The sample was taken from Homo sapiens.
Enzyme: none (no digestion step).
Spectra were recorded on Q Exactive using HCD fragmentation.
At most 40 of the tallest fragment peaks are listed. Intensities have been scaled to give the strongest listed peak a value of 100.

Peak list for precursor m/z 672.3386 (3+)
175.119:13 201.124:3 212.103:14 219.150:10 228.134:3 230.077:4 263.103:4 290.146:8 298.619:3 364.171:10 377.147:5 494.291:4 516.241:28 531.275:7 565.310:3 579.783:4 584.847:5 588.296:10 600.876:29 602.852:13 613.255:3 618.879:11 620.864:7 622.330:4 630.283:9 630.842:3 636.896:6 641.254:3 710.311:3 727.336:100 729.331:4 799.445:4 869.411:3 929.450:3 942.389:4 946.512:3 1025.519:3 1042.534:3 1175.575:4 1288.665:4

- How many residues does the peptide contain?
  A total of 17 residues.

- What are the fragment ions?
  175.12	y1
201.12	internal TV
212.10	internal PN
219.15	a2
228.13	internal NL
230.08	internal DN
263.10	internal FD
290.15	y2
364.17	y6^2
377.15	internal FDN
494.29	b4-H2O
516.24	y4
531.28	b9^2
579.78	b10-NH3^2
588.30	b10^2
613.26	y5-NH3
630.28	y5
710.31	y6-NH3
727.34	y6
799.45	b7
946.51	b8
1175.58	b10
1288.67	b11

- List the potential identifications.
  FVKHSTVFDNLPNPEDR
Posterior probability: 99%

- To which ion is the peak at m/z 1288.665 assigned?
  m/z 1288.665 is labelled b11, which refers to the first 11 residues (FVKHSTVFDNL), charge 1+.